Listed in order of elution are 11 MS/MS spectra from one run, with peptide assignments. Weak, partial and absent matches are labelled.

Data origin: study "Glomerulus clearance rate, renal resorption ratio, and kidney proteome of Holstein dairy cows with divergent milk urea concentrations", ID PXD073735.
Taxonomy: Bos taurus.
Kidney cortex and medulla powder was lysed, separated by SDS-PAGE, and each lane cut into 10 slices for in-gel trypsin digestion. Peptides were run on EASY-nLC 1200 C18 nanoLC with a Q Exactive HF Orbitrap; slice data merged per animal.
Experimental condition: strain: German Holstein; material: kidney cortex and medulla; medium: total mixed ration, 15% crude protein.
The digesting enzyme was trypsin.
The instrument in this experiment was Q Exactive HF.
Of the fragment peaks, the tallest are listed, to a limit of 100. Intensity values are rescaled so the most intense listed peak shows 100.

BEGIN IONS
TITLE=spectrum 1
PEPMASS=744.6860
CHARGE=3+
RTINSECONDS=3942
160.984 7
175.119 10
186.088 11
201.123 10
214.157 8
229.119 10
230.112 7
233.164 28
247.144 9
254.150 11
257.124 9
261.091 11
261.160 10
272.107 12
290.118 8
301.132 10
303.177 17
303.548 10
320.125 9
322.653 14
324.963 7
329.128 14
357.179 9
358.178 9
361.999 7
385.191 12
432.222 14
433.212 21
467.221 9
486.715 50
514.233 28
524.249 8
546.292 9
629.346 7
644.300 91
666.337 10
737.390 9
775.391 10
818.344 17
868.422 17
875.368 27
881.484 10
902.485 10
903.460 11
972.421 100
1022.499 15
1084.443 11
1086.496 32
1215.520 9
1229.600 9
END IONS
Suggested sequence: IFGDLTQQLDQPGC(+71.04)PDEQR at M+1 (confidence 99%)
Assigned peaks: 175.119 (y1), 303.177 (y2), 432.222 (y3), 644.300 (y5), 322.653 (y5++), 818.344 (y6), 875.368 (y7), 972.421 (y8), 486.715 (y8++), 1215.520 (y10), 261.160 (b2), 433.212 (b4), 546.292 (b5), 775.391 (b7), 903.460 (b8), 233.164 (a2), 201.123 (internal-DL-CO), 229.119 (internal-DL), 230.112 (internal-TQ), 257.124 (internal-QQ), 272.107 (internal-C(+71.04)P), 320.125 (internal-FGD), 329.128 (internal-PGC(+71.04)), 357.179 (internal-QLD)

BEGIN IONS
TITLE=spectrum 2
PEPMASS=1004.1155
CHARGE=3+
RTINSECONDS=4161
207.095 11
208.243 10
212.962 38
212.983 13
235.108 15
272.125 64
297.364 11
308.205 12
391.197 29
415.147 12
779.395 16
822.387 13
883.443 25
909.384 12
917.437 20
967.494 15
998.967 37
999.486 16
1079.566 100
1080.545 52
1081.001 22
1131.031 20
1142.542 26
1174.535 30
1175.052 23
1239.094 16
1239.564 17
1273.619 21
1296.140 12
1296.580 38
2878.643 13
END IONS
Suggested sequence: VGDFN(+0.98)ESTYYM(+15.99)EGNLGHPVFQTQFGR (confidence 35%)
Assigned peaks: 883.443 (y7), 1079.566 (y9), 1273.619 (y11), 779.395 (y14++), 917.437 (y16++), 998.967 (y17++), 1131.031 (y19++), 1174.535 (y20++), 1296.580 (y22++), 272.125 (b3), 1142.542 (y20-CH4SO++)

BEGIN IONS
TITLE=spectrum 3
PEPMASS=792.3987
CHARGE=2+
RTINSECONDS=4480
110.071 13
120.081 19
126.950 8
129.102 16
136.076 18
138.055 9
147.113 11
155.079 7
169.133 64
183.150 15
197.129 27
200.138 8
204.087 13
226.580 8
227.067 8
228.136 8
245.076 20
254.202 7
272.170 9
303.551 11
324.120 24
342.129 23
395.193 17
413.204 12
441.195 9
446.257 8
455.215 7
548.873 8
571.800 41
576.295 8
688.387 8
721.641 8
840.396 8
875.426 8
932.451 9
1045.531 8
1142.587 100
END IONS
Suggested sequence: EDPVPLEDLEGLEK at M+1 (confidence 99%)
Assigned peaks: 147.113 (y1), 446.257 (y4), 688.387 (y6), 932.451 (y8), 1045.531 (y9), 1142.587 (y10), 571.800 (y10++), 245.076 (b2), 342.129 (b3), 441.195 (b4), 129.102 (y1-H2O), 227.067 (b2-H2O), 324.120 (b3-H2O), 413.204 (a4), 169.133 (internal-PV-CO), 197.129 (internal-PV), 455.215 (internal-PLED)

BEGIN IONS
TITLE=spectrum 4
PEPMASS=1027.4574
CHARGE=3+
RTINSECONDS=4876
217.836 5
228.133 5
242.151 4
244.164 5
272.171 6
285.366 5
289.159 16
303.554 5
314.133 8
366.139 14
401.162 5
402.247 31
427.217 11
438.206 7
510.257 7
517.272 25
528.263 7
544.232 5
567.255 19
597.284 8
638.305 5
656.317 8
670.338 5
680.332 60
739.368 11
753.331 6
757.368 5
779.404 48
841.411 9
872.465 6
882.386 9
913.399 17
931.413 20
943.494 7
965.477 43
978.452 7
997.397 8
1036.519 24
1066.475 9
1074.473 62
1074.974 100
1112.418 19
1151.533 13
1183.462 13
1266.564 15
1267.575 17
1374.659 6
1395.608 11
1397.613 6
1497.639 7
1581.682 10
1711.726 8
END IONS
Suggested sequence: AASPSELTC(+71.04)PPGWEWEDDAWVYDINR at M+2 (confidence 99%)
Assigned peaks: 289.159 (y2), 402.247 (y3), 517.272 (y4), 680.332 (y5), 779.404 (y6), 965.477 (y7), 1036.519 (y8), 1151.533 (y9), 1266.564 (y10), 1395.608 (y11), 1581.682 (y12), 1074.473 (y17++), 656.317 (b7), 757.368 (b8), 931.413 (b9), 1497.639 (b14), 510.257 (y8-NH3++), 638.305 (b7-H2O), 739.368 (b8-H2O), 913.399 (b9-H2O), 228.133 (internal-IN), 314.133 (internal-PSE), 401.162 (internal-SPSE), 427.217 (internal-PSEL), 528.263 (internal-PSELT), 567.255 (internal-PPGWE), 753.331 (internal-PPGWEW), 1074.974 (y17++ iso1), 1267.575 (y10 iso1)

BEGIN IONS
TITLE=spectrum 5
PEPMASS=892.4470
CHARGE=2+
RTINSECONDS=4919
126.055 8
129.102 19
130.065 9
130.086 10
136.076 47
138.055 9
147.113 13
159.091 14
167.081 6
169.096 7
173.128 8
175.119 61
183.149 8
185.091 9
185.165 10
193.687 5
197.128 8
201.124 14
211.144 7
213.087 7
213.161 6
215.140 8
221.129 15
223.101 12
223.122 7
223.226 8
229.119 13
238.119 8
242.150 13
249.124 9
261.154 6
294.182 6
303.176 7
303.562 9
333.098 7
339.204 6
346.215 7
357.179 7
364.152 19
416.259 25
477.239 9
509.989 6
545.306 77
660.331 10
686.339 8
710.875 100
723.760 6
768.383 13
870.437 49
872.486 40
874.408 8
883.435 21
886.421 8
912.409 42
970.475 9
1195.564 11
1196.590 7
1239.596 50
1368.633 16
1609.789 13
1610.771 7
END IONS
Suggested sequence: TFDIQLGDIVDEIQR and a sodium ion in place of a proton (+21.982 Da), position not fixed by the fragments (confidence 90%)
Assigned peaks: 175.119 (y1), 303.176 (y2), 416.259 (y3), 545.306 (y4), 660.331 (y5), 872.486 (y7), 710.875 (y12++), 768.383 (y13++), 249.124 (b2), 364.152 (b3), 477.239 (b4), 912.409 (b8), 1239.596 (b11), 1368.633 (b12), 1609.789 (b14), 221.129 (a2), 883.435 (parent-H2O++), 185.165 (internal-IV-CO), 201.124 (internal-DI-CO), 213.161 (internal-IV), 229.119 (internal-DI), 242.150 (internal-IQ), 357.179 (internal-DIQ)

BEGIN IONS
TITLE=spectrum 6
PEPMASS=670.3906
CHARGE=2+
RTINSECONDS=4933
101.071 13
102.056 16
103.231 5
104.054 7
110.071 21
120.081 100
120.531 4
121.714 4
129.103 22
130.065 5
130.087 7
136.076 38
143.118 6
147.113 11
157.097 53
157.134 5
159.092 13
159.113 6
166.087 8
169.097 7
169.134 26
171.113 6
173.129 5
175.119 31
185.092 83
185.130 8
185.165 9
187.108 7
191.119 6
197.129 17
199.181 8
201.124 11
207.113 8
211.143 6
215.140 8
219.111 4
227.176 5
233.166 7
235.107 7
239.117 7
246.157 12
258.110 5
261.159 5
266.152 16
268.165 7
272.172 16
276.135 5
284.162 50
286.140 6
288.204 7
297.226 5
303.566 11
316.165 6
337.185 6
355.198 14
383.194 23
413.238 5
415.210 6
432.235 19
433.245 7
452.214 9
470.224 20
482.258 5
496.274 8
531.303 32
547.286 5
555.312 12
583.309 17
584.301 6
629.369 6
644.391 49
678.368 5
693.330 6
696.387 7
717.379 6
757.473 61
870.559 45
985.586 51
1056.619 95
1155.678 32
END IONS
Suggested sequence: SPVADLLIVWAR (confidence 99%)
Assigned peaks: 175.119 (y1), 246.157 (y2), 432.235 (y3), 531.303 (y4), 644.391 (y5), 757.473 (y6), 870.559 (y7), 985.586 (y8), 1056.619 (y9), 1155.678 (y10), 185.092 (b2), 284.162 (b3), 355.198 (b4), 470.224 (b5), 583.309 (b6), 696.387 (b7), 415.210 (y3-NH3), 266.152 (b3-H2O), 337.185 (b4-H2O), 452.214 (b5-H2O), 157.097 (a2), 555.312 (a6), 143.118 (internal-VA-CO), 169.134 (internal-PV-CO), 171.113 (internal-VA), 197.129 (internal-PV), 199.181 (internal-LL-CO), 227.176 (internal-LL), 268.165 (internal-PVA), 286.140 (internal-VAD), 383.194 (internal-PVAD), 413.238 (internal-ADLL), 496.274 (internal-PVADL), 159.092 (imm(W))

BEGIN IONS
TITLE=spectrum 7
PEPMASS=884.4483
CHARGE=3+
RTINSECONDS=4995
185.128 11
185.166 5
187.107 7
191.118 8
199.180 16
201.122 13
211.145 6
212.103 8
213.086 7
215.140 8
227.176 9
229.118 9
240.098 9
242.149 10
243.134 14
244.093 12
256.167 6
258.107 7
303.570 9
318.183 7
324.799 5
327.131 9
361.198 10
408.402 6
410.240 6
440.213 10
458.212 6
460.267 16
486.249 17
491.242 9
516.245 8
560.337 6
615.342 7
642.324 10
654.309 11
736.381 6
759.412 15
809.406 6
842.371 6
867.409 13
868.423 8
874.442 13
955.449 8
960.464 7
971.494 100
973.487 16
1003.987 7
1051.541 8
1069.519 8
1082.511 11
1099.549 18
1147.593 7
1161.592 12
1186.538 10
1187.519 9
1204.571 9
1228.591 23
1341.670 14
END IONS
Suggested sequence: EQSISLM(+15.99)SVGFLLEQPDEAVVWR at M+2 (confidence 90%)
Assigned peaks: 361.198 (y2), 460.267 (y3), 759.412 (y6), 874.442 (y7), 971.494 (y8), 486.249 (y8++), 1099.549 (y9), 1228.591 (y10), 1341.670 (y11), 258.107 (b2), 1082.511 (y9-NH3), 240.098 (b2-H2O), 327.131 (b3-H2O), 440.213 (b4-H2O), 187.107 (internal-SV), 199.180 (internal-LL-CO), 201.122 (internal-SI), 213.086 (internal-PD), 215.140 (internal-LE-CO), 227.176 (internal-LL), 243.134 (internal-LE), 318.183 (internal-GFL)

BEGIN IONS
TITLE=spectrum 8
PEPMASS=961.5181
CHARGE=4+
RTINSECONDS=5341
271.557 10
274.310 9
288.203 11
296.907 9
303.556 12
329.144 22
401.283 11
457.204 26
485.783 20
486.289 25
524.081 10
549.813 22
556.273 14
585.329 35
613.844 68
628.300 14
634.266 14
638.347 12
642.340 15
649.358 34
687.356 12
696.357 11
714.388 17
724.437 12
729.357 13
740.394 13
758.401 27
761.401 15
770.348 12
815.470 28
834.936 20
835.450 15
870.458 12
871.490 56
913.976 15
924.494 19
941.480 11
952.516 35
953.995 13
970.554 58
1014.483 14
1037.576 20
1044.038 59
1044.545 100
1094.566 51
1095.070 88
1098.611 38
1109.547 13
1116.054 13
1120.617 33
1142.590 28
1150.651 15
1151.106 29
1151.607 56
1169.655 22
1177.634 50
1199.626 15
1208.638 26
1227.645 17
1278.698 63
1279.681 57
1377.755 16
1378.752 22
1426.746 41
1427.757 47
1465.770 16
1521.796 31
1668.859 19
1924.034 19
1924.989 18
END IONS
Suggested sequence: FPELSLALVQAGAEILTYPSAFGSVTGPAHWEVLLR at M+3 (confidence 98%)
Assigned peaks: 288.203 (y2), 401.283 (y3), 815.470 (y6), 952.516 (y7), 1120.617 (y9), 1177.634 (y10), 1278.698 (y11), 1377.755 (y12), 1521.796 (y14), 761.401 (y14++), 1668.859 (y15), 834.936 (y15++), 870.458 (y16++), 913.976 (y17++), 1924.034 (y18), 1044.038 (y19++), 696.357 (y19+++), 1094.566 (y20++), 1151.106 (y21++), 687.356 (b6), 758.401 (b7), 871.490 (b8), 970.554 (b9), 1098.611 (b10), 1169.655 (b11), 1426.746 (b14), 953.995 (y18-NH3++), 1142.590 (y21-NH3++), 556.273 (b5-H2O), 740.394 (b7-H2O), 1208.638 (b12-H2O), 1279.681 (b13-H2O), 329.144 (internal-AGAE), 1044.545 (y19++ iso1), 1095.070 (y20++ iso1), 1151.607 (y21++ iso1), 1378.752 (y12 iso1), 1427.757 (b14 iso1)

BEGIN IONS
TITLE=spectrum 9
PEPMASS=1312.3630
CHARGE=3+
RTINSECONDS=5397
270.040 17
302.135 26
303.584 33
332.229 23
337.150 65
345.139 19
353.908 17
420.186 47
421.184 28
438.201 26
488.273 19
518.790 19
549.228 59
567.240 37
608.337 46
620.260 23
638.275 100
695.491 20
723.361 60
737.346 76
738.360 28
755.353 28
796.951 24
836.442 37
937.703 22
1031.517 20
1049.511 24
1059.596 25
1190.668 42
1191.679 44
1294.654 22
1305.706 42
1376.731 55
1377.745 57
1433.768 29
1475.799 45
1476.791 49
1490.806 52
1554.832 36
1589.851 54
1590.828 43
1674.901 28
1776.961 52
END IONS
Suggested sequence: EPQTEAVAQLAQELYN(+0.98)SGLLSTLVADLQLIDFEGKK at M+2 (confidence 50%); else EPQTEAVAQLAQELYNSGLLSTLVADLQLIDFEGKK at M+3 (confidence 20%); else EPQTEAVAQLAQ(+0.98)ELYNSGLLSTLVADLQLIDFEGKK at M+2 (confidence 15%)
A deamidated peptide is hard to tell from a heavier isotope of the unmodified one.
Assigned peaks for the first candidate: 332.229 (y3), 608.337 (y5), 723.361 (y6), 836.442 (y7), 1190.668 (y10), 1305.706 (y11), 1376.731 (y12), 1475.799 (y13), 1776.961 (y16), 1433.768 (y26++), 1589.851 (y29++), 1674.901 (y31++), 755.353 (b7), 1059.596 (y9-H2O), 337.150 (b3-H2O), 438.201 (b4-H2O), 567.240 (b5-H2O), 638.275 (b6-H2O), 737.346 (b7-H2O), 1049.511 (b10-H2O), 302.135 (internal-TEA), 1191.679 (y10 iso1), 1377.745 (y12 iso1), 1476.791 (y13 iso1)

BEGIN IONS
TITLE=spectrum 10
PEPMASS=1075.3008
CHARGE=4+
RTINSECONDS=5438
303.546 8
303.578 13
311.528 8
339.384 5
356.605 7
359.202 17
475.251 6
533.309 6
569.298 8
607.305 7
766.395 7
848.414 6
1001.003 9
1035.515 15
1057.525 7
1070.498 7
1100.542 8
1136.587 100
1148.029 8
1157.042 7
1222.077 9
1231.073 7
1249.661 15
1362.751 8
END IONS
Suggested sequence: QALDTLGLTSETTGC(+71.04)LSHAVQDFLLTM(+15.99)LLPSWFFISPR at M+2 (confidence 55%)
Assigned peaks: 359.202 (y3), 1136.587 (y9), 1249.661 (y10), 1362.751 (y11), 1035.515 (b20++), 1157.042 (b22++), 1148.029 (b22-H2O++), 1222.077 (b23-NH3++)

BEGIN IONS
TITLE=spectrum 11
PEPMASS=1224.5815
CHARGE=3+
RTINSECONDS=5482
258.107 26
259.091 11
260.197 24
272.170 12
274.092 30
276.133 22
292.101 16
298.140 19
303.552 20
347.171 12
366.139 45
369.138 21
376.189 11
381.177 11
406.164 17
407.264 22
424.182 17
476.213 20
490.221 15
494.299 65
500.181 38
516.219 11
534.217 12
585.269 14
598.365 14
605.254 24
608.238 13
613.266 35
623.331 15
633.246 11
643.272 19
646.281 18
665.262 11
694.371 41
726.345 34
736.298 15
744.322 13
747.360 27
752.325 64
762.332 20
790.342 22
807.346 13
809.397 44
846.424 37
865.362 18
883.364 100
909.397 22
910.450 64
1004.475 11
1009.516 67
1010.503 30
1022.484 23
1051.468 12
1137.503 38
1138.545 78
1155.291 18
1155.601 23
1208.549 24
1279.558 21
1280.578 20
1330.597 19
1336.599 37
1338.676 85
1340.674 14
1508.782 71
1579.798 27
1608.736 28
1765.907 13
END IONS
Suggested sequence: AFQEEFMPAETFSEFLDAAGLLSEVTDAESFLK at M+2 (confidence 99%)
Assigned peaks: 260.197 (y2), 407.264 (y3), 494.299 (y4), 623.331 (y5), 694.371 (y6), 809.397 (y7), 910.450 (y8), 1009.516 (y9), 1338.676 (y12), 1508.782 (y14), 1579.798 (y15), 347.171 (b3), 476.213 (b4), 605.254 (b5), 752.325 (b6), 883.364 (b7), 865.362 (b7-H2O), 258.107 (internal-QE), 259.091 (internal-EE), 276.133 (internal-FQ), 298.140 (internal-PAE), 376.189 (internal-FLD), 534.217 (internal-FQEE)